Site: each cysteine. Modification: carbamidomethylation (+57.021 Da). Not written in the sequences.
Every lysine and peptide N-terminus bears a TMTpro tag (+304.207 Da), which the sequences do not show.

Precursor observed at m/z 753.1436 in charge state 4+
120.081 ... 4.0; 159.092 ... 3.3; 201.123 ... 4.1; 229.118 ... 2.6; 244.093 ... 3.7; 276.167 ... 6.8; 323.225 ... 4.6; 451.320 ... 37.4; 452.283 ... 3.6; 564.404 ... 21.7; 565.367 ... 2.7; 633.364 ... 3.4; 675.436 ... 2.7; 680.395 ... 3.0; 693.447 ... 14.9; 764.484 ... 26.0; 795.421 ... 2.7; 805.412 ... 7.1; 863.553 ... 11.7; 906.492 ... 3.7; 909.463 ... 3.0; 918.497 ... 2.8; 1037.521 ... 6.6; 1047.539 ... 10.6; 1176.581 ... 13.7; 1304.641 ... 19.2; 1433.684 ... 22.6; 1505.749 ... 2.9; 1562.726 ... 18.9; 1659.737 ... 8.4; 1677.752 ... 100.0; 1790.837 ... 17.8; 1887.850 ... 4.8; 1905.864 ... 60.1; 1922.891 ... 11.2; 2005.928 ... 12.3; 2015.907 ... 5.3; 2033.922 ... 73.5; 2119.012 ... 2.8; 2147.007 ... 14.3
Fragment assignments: int DL-28 = 201.12, int DL = 229.12, int DQ = 244.09, y1 = 451.32, y2 = 564.40, b3 = 633.36, y3-18 = 675.44, y3 = 693.45, y4 = 764.48, b5 = 805.41, y5 = 863.55, b6 = 918.50, y15-18^2 = 1037.52, b7 = 1047.54, b8 = 1176.58, b9 = 1304.64, b10 = 1433.68, b11 = 1562.73, b12-18 = 1659.74, b12 = 1677.75, b13 = 1790.84, b14-18 = 1887.85, b14 = 1905.86, a15 = 2005.93, b15-18 = 2015.91, b15 = 2033.92, a16 = 2119.01, b16 = 2147.01
Best candidate: RGDGDLEEQEEDIDQIVAEIK
Certainty: 99%
Modifications: only the fixed ones
Formula: C115[13C]14H211N29[15N]4O48
Calculated mass: 3008.5435 Da
Error: +0.6 ppm
Intensity explained: 91%
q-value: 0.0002
Residues the ladder does not order: R1-D3, G4-D5

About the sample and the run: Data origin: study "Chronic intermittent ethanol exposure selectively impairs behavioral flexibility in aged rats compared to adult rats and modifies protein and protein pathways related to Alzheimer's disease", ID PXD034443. Organism(s): Rattus norvegicus. Sample details: material: hippocampus; time: aged (70 weeks old at start); tmt mix: ethanol gavage and water gavage rats; fraction: 6. Enzyme: trypsin. Run on Q Exactive HF.